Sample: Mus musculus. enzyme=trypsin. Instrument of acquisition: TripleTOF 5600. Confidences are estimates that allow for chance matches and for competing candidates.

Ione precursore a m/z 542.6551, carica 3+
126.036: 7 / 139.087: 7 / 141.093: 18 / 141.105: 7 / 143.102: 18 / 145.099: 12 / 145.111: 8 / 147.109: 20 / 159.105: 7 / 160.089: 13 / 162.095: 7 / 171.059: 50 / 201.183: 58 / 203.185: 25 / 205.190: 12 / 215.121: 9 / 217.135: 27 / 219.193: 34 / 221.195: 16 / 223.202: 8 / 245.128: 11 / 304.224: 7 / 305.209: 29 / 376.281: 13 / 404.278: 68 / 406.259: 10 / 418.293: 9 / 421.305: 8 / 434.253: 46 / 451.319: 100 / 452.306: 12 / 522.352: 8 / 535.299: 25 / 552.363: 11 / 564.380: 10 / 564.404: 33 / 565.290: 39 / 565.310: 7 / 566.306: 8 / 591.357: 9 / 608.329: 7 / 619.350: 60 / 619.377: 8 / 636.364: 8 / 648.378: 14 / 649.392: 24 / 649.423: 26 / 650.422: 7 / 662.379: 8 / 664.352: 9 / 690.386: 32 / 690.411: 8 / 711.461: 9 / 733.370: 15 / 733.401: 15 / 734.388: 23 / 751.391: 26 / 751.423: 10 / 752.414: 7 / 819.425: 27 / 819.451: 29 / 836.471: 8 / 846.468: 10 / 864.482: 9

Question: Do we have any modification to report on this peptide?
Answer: Yes, list an iTRAQ 8-plex tag on the N-terminus and an iTRAQ 8-plex tag on K9.

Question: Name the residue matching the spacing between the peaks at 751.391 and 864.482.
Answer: The residue mass of leucine or isoleucine (L/I) is 113.084, which matches the gap of 113.091.

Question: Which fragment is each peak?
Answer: 305.209: intact tag | 406.259: a1 | 434.253: b1 | 451.319: y1 | 522.352: y7-H2O^2 | 552.363: y2 | 565.290: b2 | 636.364: a3 | 649.423: y3 | 650.422: y3 13C | 664.352: b3 | 733.370: b4-H2O | 751.391: b4 | 846.468: b5-H2O | 864.482: b5

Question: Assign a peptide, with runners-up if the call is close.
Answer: [iTRAQ8plex]-EMVSLLPTK[iTRAQ8plex]
Probability: 90%

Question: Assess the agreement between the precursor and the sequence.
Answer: The m/z should be 542.6634 in theory, so the error is -15.3 ppm.

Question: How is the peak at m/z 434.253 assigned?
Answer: The peak at m/z 434.253 is b1: the first residue (E), charge 1+.